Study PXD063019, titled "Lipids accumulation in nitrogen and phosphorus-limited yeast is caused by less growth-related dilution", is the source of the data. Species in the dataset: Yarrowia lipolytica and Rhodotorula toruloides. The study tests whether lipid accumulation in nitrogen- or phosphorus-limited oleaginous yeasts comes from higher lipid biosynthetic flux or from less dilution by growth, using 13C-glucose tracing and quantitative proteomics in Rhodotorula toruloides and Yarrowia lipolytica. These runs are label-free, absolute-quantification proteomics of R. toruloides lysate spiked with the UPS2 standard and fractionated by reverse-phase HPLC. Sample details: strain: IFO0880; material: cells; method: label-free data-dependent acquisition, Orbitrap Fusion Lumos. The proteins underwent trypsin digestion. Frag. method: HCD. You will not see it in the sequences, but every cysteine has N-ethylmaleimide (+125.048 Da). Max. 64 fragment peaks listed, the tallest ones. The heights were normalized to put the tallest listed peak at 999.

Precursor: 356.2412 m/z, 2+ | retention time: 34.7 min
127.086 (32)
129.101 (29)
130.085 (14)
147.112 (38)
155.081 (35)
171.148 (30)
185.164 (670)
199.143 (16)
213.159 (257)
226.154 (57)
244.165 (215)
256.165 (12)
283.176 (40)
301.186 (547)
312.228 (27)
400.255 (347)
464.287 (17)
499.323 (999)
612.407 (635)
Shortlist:
1. VLVVGPK (confidence 99%)
Precursor error: -1.7 ppm
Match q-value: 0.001
Ion assignments: 147.11 is y1, 244.17 is y2, 301.19 is y3, 400.26 is y4, 499.32 is y5, 612.41 is y6, 213.16 is b2, 312.23 is b3, 129.10 is y1-H2O, 130.09 is y1-NH3, 226.15 is y2-H2O, 283.18 is y3-H2O, 185.16 is a2, 127.09 is internal GP-CO, 155.08 is internal GP, 171.15 is internal VV-CO, 199.14 is internal VV, 256.17 is internal VVG